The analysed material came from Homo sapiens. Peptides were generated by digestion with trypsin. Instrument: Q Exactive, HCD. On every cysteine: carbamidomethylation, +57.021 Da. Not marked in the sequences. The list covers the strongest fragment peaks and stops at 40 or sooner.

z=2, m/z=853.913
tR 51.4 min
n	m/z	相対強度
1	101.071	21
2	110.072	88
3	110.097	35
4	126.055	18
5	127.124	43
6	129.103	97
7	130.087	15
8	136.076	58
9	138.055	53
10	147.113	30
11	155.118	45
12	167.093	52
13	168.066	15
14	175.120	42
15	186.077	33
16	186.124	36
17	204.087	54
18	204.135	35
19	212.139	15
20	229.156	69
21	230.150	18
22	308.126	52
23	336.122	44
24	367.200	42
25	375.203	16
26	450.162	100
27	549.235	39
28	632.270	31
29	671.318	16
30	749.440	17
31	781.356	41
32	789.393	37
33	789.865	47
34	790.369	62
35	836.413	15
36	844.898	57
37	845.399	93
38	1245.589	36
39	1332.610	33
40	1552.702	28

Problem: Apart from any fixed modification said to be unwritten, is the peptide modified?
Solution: Yes, it is modified: an acetaldehyde adduct on the N-terminus.

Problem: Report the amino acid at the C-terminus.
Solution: It is lysine (K).

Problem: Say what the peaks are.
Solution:
  147.113 y1
  204.135 y2
  367.200 y3
  1245.589 y10
  1332.610 y11
  1552.702 y13
  155.118 b1
  212.139 b2
  375.203 b3
  129.103 y1-H2O
  130.087 y1-NH3
  186.124 y2-H2O
  127.124 a1
  844.898 precursor-H2O++
  845.399 precursor-NH3++
  308.126 int. GYS
  110.072 immonium H
  136.076 immonium Y

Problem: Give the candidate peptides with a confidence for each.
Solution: [Delta:H(2)C(2)]-KGYSPTHREEEYGK
Match confidence: 0.85
Other candidates: n/a